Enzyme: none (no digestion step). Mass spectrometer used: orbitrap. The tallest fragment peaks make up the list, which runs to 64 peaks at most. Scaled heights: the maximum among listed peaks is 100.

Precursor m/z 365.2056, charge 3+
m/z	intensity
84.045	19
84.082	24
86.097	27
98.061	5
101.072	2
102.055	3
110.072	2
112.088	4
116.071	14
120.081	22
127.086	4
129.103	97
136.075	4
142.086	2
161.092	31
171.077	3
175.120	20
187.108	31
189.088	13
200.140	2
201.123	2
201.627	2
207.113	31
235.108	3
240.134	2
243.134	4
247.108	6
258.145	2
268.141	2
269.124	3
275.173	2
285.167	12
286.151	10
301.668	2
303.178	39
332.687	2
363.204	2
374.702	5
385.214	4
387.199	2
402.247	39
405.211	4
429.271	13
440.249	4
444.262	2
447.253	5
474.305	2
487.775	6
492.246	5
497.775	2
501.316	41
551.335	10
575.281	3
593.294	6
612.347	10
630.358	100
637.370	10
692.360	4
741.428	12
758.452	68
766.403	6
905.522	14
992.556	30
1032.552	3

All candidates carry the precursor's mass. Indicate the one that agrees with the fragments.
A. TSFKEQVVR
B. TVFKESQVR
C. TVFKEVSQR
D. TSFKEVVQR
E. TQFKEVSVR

(D)

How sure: 0.99
Fragment ions: imm E-H2O = 84.045; imm K-NH3 = 84.082; imm Q = 101.072; imm E = 102.055; imm R-NH3 = 112.088; imm F = 120.081; a2+ = 161.092; b2-H2O+ = 171.077; y1+ = 175.120; b2+ = 189.088; y3++ = 201.627; internal SF-CO = 207.113; internal SF = 235.108; internal KE-H2O = 240.134; internal KE = 258.145; y2-H2O+ = 285.167; y2-NH3+ = 286.151; y2+ = 303.178; internal SFK = 363.204; y3+ = 402.247; internal FKE = 405.211; y7-H2O++ = 444.262; y8-H2O++ = 487.775; internal SFKE = 492.246; y4+ = 501.316; b5-H2O+ = 575.281; b5+ = 593.294; y5-H2O+ = 612.347; y5+ = 630.358; b6+ = 692.360; y6-NH3+ = 741.428; y6+ = 758.452; y7+ = 905.522; y8+ = 992.556